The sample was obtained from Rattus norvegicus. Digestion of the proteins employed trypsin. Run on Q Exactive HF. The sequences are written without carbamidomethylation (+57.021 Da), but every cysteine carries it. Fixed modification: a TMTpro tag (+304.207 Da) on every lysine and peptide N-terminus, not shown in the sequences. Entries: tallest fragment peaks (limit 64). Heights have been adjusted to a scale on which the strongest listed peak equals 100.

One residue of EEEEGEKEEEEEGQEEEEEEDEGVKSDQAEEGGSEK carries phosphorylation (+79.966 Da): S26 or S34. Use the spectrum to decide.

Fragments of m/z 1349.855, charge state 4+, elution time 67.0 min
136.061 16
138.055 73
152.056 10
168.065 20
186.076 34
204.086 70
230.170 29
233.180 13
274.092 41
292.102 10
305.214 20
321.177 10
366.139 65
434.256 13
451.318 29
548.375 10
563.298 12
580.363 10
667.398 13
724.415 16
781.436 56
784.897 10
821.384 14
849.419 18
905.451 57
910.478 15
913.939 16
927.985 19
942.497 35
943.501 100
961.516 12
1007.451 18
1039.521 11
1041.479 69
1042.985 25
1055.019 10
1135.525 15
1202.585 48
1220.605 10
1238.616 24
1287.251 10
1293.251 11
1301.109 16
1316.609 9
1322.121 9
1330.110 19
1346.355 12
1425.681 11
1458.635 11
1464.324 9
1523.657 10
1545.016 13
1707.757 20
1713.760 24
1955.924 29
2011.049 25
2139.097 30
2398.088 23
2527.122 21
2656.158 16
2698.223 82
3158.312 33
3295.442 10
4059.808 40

Evidence: y4 at 724.415, y5 at 781.436 and y9 at 1238.616. Fits S26. Does not fit S34. With the modification at S26, the peptide reads EEEEGEKEEEEEGQEEEEEEDEGVKS[Phospho]DQAEEGGSEK.

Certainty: 99%
Identified fragments:
  305.214 whole tag
  434.256 b1
  451.318 y1
  563.298 b2
  580.363 y2
  667.398 y3
  724.415 y4
  781.436 y5
  784.897 b8 2+
  821.384 b4
  849.419 b9 2+
  910.478 y6
  913.939 b10 2+
  927.985 y12-H3PO4 2+
  1007.451 b6
  1039.521 y7
  1042.985 b12 2+
  1055.019 y14 2+
  1135.525 b14 2+
  1220.605 y9-H2O
  1238.616 y9
  1955.924 b11
  2011.049 y14-H3PO4